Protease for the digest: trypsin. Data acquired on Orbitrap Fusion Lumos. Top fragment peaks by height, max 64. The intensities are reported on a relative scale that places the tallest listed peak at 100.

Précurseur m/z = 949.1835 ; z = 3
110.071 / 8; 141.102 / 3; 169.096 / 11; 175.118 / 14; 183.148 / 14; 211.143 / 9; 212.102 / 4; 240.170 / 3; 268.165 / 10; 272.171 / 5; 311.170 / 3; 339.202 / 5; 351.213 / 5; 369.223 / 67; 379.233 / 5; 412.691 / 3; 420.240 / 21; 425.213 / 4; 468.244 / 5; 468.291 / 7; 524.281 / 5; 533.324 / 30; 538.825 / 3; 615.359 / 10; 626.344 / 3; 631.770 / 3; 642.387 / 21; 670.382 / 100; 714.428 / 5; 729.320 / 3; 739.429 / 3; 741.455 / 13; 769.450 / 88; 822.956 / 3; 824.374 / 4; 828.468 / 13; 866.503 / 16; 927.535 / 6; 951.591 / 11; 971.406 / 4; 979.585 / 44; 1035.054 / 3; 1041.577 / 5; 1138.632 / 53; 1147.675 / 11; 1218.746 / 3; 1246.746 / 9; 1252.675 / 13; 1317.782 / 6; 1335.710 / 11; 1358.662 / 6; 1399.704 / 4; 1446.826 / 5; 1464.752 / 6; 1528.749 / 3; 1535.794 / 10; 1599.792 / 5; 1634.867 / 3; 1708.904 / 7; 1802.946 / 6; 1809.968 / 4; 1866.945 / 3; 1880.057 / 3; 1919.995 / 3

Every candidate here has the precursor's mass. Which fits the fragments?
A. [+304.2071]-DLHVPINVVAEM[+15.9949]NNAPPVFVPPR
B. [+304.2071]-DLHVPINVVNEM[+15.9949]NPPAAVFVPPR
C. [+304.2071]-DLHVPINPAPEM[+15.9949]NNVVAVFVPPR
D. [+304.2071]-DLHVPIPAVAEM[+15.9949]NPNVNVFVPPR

The answer is D. Looking at matched b and y ions, we get 13 for A, 13 for B, 14 for C and 26 for D.

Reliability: confident
Matched peaks: 110.071 -> imm H; 141.102 -> int. PA-CO; 169.096 -> int. PA; 175.118 -> y1; 183.148 -> int. PI-CO; 211.143 -> int. PI; 212.102 -> int. NP; 268.165 -> int. PAV; 272.171 -> y2; 311.170 -> int. PNV; 339.202 -> int. PAVA; 351.213 -> y3-H2O; 369.223 -> y3; 379.233 -> int. PIPA; 420.240 -> b1; 425.213 -> int. NPNV; 468.244 -> int. PAVAE; 468.291 -> y4; 524.281 -> int. PNVNV; 533.324 -> b2; 538.825 -> b7^2; 615.359 -> y5; 642.387 -> a3; 670.382 -> b3; 714.428 -> y6; 741.455 -> a4; 769.450 -> b4; 828.468 -> y7; 866.503 -> b5; 927.535 -> y8; 951.591 -> a6; 979.585 -> b6; 1041.577 -> y9; 1138.632 -> y10; 1147.675 -> b8; 1218.746 -> a9; 1246.746 -> b9; 1252.675 -> y11; 1317.782 -> b10; 1335.710 -> y12-CH4SO; 1399.704 -> y12; 1446.826 -> b11; 1464.752 -> y13-CH4SO; 1528.749 -> y13; 1535.794 -> y14-CH4SO; 1599.792 -> y14; 1634.867 -> y15-CH4SO; 1802.946 -> y17-CH4SO; 1866.945 -> y17